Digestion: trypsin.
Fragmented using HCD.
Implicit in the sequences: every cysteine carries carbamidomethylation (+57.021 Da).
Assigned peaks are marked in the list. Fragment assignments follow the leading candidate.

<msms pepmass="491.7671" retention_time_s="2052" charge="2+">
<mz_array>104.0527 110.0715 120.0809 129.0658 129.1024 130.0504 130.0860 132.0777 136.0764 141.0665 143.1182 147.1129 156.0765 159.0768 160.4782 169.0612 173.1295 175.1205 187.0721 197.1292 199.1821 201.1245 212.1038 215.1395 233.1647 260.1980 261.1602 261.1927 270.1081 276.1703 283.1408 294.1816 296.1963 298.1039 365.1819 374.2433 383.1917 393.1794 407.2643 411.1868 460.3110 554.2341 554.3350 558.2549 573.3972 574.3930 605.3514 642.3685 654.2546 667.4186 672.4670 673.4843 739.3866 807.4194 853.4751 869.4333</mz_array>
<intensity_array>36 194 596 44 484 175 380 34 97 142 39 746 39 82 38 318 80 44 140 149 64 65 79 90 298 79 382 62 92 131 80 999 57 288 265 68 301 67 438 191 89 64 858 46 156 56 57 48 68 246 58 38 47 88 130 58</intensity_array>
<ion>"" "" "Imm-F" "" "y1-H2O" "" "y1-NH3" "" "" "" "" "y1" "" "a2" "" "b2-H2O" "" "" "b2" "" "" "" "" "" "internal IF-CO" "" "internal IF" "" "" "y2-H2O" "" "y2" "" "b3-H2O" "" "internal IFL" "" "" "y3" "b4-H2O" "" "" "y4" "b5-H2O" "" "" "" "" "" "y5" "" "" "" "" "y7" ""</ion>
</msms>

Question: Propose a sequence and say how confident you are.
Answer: EGEIFLFK
Match confidence: 99%

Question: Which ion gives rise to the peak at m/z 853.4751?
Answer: m/z 853.4751 is y7: the last 7 residues (GEIFLFK), charge 1+.

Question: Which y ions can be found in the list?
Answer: y1, y2, y3, y4, y5 and y7.

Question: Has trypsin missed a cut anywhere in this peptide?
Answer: No missed sites.

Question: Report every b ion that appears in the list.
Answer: b2.